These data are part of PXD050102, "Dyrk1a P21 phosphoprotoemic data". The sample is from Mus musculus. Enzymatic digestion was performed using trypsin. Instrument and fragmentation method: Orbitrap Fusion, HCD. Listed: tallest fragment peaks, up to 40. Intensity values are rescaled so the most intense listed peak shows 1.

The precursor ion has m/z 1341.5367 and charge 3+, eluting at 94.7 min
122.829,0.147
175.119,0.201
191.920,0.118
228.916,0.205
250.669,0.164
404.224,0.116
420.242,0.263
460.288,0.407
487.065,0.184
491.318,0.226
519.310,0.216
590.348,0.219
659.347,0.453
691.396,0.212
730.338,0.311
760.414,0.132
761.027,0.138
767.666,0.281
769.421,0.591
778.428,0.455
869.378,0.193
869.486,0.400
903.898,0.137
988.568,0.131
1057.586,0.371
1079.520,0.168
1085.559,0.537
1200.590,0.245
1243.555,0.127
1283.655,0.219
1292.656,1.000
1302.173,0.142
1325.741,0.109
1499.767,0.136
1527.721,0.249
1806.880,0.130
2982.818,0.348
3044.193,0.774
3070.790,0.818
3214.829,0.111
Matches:
#1 [TMTpro]-SQSELDDQHDYDS[Phospho]VAS[Phospho]DEDT[Phospho]DQEPLPSAGATR 85%
#2 another sequence or form 15%
PTMs: a TMTpro tag on the N-terminus, phosphorylation on S13, phosphorylation on S16 and phosphorylation on T20
Elemental formula: C148[13C]7H240N41[15N]2O76P3
Share of listed intensity explained: 17%
Backbone bonds with an ion: 7 of 31
Source protein: ARF GTPase-activating protein GIT1 (Git1, Q68FF6)
Position in protein: 382-413
What each peak is: 659.347 (y7) | 869.486 (y9) | 730.338 (b10^2+) | 175.119 (y1) | 869.378 (b12^2+) | 1079.520 (b7) | 903.898 (b13-98^2+) | 404.224 (y4)